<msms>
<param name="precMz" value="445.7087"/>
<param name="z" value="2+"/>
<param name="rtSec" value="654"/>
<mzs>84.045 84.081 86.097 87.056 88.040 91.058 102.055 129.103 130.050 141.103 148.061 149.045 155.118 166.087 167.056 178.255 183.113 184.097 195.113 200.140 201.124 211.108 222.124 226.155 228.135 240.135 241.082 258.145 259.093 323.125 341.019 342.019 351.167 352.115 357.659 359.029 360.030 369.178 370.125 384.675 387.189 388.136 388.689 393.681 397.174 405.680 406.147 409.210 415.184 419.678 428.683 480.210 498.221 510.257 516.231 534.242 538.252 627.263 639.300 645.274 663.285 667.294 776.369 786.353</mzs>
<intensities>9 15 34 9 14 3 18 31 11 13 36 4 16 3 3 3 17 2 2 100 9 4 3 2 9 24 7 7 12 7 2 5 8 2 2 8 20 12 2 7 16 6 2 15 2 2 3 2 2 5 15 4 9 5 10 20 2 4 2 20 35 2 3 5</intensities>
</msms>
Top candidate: NIEKEEE
Probability correct: 98%
Theoretical neutral mass: 889.4029 Da | Matched intensity: 60% | Precursor neutral mass: 889.403 Da
Fragment assignments:
mz,ion
84.05,E-H2O immonium
84.08,K-NH3 immonium
86.10,L/I immonium
87.06,a1
102.06,E immonium
130.05,y1-H2O
148.06,y1
200.14,a2
211.11,b2-NH3
228.14,b2
240.14,int. EK-H2O
258.15,int. EK
259.09,y2-H2O
369.18,int. EKE-H2O
387.19,int. EKE
388.14,y3-H2O
388.69,y6²⁺
406.15,y3
516.23,y4-H2O
534.24,y4
645.27,y5-H2O
663.29,y5
776.37,y6

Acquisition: The sample material stems from Homo sapiens. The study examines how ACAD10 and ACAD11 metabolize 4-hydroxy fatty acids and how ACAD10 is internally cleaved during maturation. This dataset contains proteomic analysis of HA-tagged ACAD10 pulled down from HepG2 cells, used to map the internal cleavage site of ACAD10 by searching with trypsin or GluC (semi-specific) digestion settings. The sample: material: cell lysate affinity pull-down; extract: anti-HA pull-down. The digest was prepared with Glu-C. Instrument: Orbitrap Fusion Lumos, HCD.